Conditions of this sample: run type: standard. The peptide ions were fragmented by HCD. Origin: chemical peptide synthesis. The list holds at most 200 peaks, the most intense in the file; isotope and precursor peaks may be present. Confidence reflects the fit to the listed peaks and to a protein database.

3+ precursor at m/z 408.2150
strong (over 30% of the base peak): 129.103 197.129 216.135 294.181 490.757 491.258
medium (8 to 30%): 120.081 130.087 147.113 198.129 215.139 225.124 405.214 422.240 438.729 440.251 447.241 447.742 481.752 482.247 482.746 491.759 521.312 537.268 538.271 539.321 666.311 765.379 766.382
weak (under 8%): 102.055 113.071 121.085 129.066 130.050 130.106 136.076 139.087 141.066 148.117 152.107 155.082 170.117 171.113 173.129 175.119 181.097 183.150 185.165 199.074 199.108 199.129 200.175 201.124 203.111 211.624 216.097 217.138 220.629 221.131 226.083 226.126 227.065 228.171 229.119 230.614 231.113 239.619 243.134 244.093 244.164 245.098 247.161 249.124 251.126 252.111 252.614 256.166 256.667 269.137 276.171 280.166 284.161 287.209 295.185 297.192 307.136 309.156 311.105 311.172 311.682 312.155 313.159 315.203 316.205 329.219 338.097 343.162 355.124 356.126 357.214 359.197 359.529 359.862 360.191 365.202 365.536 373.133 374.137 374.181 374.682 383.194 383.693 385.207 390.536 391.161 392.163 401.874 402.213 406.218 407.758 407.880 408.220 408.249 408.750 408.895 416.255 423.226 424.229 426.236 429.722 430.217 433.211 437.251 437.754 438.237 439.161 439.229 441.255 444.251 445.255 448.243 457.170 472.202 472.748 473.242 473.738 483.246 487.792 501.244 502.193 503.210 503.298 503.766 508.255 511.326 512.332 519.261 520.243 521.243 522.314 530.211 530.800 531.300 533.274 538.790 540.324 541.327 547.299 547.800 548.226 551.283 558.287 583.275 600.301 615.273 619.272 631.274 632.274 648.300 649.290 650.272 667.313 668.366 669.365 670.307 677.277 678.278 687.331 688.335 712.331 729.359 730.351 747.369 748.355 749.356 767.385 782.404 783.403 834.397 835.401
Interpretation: ELSKVENEFK
Probability correct: 0.99
Precursor mass error: -0.8 ppm | Measured neutral mass: 1221.623 Da | Order taken from the database: none
Fragment assignments:
y1	147.113
y2	294.181
y3	423.226
y4	537.268
y4 2+	269.137
y5	666.311
y6	765.379
y6 2+	383.194
y7 2+	447.241
y8 2+	490.757
y9 2+	547.299
y9 3+	365.202
b2	243.134
y1-H2O	129.103
y1-NH3	130.087
y2-H2O	276.171
y3-H2O	405.214
y3-H2O 2+	203.111
y4-H2O	519.261
y4-NH3	520.243
y5-H2O	648.300
y5-NH3	649.290
y6-H2O	747.369
y6-NH3	748.355
y6-NH3 2+	374.682
y7-H2O 2+	438.237
y7-NH3 2+	438.729
y8-H2O 2+	481.752
y8-NH3 2+	482.247
y9-NH3 2+	538.790
b2-H2O	225.124
b3-H2O	312.155
b4-H2O	440.251
b4-H2O 2+	220.629
b5-H2O	539.321
b6-H2O	668.366
b7-H2O	782.404
a1	102.055
a2	215.139
LS-CO internal	173.129
KV-CO internal	200.175
LS internal	201.124
EN-CO internal	216.097
SK internal	216.135
EN-H2O internal	226.083
KV internal	228.171
VE internal	229.119
EN internal	244.093
SKV-H2O internal	297.192
SKV internal	315.203
LSK internal	329.219
VEN internal	343.162
ENE-H2O internal	355.124
KVE internal	357.214
ENE internal	373.133
NEF internal	391.161
VENE internal	472.202
Imm-F	120.081
Imm-F iso1	121.085
y1-H2O iso1	130.106
y1 iso1	148.117
SK internal iso1	217.138
b4-H2O 2+ iso1	221.131
b2-H2O iso1	226.126
EN internal iso1	245.098
y2 iso1	295.185
b3-H2O iso1	313.159
SKV internal iso1	316.205
ENE-H2O internal iso1	356.126
y9 3+ iso1	365.536
ENE internal iso1	374.137
y6 2+ iso1	383.693
NEF internal iso1	392.163
y3-H2O iso1	406.218
y3 iso1	424.229
y7-NH3 2+ iso1	439.229
b4-H2O iso1	441.255
y7 2+ iso1	447.742
y7 2+ iso2	448.243
y8-NH3 2+ iso1	482.746
y8-NH3 2+ iso2	483.246
y8 2+ iso1	491.258
y8 2+ iso2	491.759
y4-NH3 iso1	521.243
y4 iso1	538.271
b5-H2O iso1	540.324
b5-H2O iso2	541.327
y9 2+ iso1	547.800
y5 iso1	667.313
b6-H2O iso1	669.365
y6-NH3 iso1	749.356
y6 iso1	766.382
y6 iso2	767.385
b7-H2O iso1	783.403